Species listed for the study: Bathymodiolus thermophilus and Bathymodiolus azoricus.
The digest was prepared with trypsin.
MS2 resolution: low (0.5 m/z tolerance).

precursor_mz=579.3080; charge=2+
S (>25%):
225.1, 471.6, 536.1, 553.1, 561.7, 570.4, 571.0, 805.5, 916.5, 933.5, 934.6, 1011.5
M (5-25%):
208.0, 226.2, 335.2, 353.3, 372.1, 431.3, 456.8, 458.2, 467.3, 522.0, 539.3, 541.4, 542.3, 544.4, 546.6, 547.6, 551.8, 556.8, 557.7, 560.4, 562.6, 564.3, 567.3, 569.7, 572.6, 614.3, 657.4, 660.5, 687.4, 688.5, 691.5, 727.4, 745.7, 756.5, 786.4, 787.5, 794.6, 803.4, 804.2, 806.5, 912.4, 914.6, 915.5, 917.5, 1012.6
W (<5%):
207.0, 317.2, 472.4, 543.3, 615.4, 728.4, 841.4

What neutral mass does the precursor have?
1156.601 Da, i.e. (m/z − 1.00728) × 2.

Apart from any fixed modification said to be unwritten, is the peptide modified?
No, nothing to report.

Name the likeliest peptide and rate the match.
SHQNFINAVK
ID confidence: 99%

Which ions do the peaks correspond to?
mz,ion
933.5,y8
570.4,precursor-H2O²⁺
225.1,b2
805.5,y7
536.1,y9²⁺
916.5,y8-NH3
1011.5,b9
934.6,y8 iso1
353.3,b3
544.4,y5
614.3,b5
727.4,b6
1012.6,b9 iso1
806.5,y7 iso1
431.3,y4
691.5,y6
335.2,b3-H2O
917.5,y8-NH3 iso1
912.4,b8
467.3,b4
456.8,b8²⁺
208.0,b2-NH3
841.4,b7
317.2,y3
207.0,b2-H2O
728.4,b6 iso1
615.4,b5 iso1

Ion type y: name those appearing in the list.
y3, y4, y5, y6, y7, y8 and y9.

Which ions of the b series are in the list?
b2, b3, b4, b5, b6, b7, b8 and b9.

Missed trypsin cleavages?
No, none.